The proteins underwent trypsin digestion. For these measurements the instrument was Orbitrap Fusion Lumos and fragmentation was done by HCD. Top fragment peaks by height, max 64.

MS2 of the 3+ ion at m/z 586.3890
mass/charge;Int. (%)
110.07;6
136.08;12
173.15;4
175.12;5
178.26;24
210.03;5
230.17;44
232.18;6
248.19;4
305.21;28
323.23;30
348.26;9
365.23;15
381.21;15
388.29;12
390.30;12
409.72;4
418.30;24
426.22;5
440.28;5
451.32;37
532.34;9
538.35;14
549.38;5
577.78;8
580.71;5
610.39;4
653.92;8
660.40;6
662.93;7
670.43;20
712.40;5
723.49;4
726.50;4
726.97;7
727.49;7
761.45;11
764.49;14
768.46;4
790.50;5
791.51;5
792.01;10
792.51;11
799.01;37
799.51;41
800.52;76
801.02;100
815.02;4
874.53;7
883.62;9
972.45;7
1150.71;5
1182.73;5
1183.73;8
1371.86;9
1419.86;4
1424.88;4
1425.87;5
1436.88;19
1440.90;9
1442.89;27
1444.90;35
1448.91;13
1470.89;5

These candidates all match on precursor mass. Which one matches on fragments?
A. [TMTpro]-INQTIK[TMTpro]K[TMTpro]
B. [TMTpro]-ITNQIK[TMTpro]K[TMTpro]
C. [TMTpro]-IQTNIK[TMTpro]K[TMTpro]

A.

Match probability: 99%
Ion assignments: 451.32 [y1] | 883.62 [y2] | 549.38 [y4²⁺] | 670.43 [y6²⁺] | 418.30 [b1] | 532.34 [b2] | 660.40 [b3] | 761.45 [b4] | 874.53 [b5] | 653.92 [b6²⁺] | 390.30 [a1] | 580.71 [parent-NH3³⁺] | 305.21 [tag ion]